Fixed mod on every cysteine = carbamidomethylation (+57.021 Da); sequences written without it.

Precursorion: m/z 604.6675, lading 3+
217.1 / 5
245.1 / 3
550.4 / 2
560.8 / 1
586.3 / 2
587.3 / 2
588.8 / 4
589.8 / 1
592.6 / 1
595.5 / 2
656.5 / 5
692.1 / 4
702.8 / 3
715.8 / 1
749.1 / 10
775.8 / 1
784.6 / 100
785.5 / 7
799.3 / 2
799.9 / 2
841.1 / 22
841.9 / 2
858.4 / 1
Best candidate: MLANALVGAILCHSLTK
How sure: 90%
Mods: only the fixed ones
Chemical formula: C79H138N22O22S2
Explained intensity: 83%
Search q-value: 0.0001
Neutral mass: 1810.981 Da
Residues whose order the peaks leave open: L6-V7, G8-I10, L11-K17
Peak assignments: 858.4: y7, 550.4: y10 2+ +GAI, 656.5: y12 2+ +LV, 692.1: y13 2+ +A, 749.1: y14 2+ +N, 784.6: y15 2+ +A, 841.1: y16 2+ +L, 245.1: b2 +ML, 217.1: a2, 586.3: a6

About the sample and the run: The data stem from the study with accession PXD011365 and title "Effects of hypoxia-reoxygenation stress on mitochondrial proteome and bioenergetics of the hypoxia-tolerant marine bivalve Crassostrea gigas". Sample species: Magallana gigas. Sample conditions: material: gill mitochondria; extract: phosphoprotein-enriched mitochondrial proteins. Digested with trypsin. Fragment tolerance: 0.5 m/z.